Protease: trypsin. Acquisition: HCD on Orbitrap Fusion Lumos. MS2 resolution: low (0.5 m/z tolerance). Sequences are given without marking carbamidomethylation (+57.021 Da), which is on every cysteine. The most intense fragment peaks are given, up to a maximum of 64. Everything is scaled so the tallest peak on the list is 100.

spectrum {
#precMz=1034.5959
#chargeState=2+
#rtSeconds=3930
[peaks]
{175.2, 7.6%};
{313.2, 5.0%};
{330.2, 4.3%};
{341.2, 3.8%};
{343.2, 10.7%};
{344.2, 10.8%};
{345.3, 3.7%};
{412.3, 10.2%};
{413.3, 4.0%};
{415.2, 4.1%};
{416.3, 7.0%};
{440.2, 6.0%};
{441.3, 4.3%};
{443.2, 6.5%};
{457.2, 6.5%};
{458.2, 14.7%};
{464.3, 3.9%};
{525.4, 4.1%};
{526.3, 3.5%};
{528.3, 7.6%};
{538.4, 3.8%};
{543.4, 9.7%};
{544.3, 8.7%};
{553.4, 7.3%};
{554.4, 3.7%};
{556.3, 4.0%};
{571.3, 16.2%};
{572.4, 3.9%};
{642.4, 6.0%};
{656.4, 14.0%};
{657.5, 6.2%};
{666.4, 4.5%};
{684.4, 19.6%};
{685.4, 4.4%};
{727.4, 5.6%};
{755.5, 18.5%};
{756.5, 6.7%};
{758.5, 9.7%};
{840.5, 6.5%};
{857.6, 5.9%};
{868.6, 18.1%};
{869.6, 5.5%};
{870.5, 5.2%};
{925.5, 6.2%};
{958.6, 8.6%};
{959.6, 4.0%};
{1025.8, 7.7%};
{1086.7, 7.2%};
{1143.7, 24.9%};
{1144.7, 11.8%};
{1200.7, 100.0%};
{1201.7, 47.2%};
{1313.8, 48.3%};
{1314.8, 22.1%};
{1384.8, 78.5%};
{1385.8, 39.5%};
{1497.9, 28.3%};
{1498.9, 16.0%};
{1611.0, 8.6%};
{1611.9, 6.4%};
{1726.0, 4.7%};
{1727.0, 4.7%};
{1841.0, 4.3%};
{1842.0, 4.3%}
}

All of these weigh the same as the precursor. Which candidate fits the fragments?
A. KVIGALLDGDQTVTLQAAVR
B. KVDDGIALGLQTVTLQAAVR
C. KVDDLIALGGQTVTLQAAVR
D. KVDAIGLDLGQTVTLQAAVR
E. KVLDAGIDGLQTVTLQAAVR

C. Compare the matched b and y ions: 13 for A, 17 for B, 25 for C, 16 for D and 13 for E.

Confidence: 0.99
Assigned peaks: y1 175.2, b3 343.2, y3 345.3, y4 416.3, b4-18 440.2, b4 458.2, a5 543.4, y5 544.3, b5-18 553.4, b5 571.3, a6 656.4, b6-18 666.4, b6 684.4, b6 iso1 685.4, a7 727.4, b7 755.5, b7 iso1 756.5, y7 758.5, y8 857.6, b8 868.6, b8 iso1 869.6, b9 925.5, y9 958.6, y9 iso1 959.6, prec-18^2+ 1025.8, y10 1086.7, y11 1143.7, y11 iso1 1144.7, y12 1200.7, y12 iso1 1201.7, y13 1313.8, y13 iso1 1314.8, y14 1384.8, y14 iso1 1385.8, y15 1497.9, y15 iso1 1498.9, y16 1611.0, y16 iso1 1611.9, y17 1726.0, y17 iso1 1727.0, y18 1841.0, y18 iso1 1842.0